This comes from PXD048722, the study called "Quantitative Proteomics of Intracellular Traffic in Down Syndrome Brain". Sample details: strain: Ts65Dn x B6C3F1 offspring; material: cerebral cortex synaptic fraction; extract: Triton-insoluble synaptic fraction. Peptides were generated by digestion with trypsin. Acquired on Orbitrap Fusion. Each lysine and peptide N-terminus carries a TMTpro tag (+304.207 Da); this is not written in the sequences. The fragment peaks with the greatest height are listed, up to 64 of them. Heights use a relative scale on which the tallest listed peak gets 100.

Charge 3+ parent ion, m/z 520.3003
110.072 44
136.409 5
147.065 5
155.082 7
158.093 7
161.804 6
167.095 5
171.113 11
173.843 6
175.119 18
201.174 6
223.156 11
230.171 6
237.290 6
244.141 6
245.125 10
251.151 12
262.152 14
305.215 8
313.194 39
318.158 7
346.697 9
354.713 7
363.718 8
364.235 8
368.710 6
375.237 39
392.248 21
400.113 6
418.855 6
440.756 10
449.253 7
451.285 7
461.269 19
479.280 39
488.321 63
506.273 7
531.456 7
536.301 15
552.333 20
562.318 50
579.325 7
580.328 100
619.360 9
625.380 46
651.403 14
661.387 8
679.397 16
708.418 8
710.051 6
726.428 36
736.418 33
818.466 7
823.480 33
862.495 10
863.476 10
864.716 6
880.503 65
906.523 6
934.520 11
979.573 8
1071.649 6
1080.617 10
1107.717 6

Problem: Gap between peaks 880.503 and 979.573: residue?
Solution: For a gap of 99.070, the match is valine (V), with residue mass 99.068.

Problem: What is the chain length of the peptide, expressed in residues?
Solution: It contains 12 residues.

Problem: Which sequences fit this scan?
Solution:
1) SSTVGPTHLLSR - very strong, 99%

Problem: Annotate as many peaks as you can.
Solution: Imm-H 110.072, internal GP 155.082, y1-NH3+ 158.093, y1+ 175.119, internal HL-CO 223.156, y2-H2O+ 244.141, y2-NH3+ 245.125, internal HL 251.151, y2+ 262.152, tag ion 305.215, y5++ 313.194, y6-H2O++ 354.713, y6++ 363.718, internal HLL 364.235, y3+ 375.237, b1+ 392.248, y8++ 440.756, internal PTHL 449.253, a2+ 451.285, b2-H2O+ 461.269, b2+ 479.280, y4+ 488.321, a3+ 552.333, b3-H2O+ 562.318, b3+ 580.328, y5+ 625.380, a4+ 651.403, b4-H2O+ 661.387, b4+ 679.397, y6-H2O+ 708.418, y6+ 726.428, b5+ 736.418, y7+ 823.480, y8-H2O+ 862.495, y8-NH3+ 863.476, y8+ 880.503, a7+ 906.523, b7+ 934.520, y9+ 979.573, y10+ 1080.617

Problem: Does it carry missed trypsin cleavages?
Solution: No, none.

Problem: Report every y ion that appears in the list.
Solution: y1, y2, y3, y4, y5, y6, y7, y8, y9 and y10.

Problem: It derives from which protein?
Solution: Rab11 family-interacting protein 2 (Rab11fip2, G3XA57), residues 243 to 254.

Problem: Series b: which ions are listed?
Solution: b1, b2, b3, b4, b5 and b7.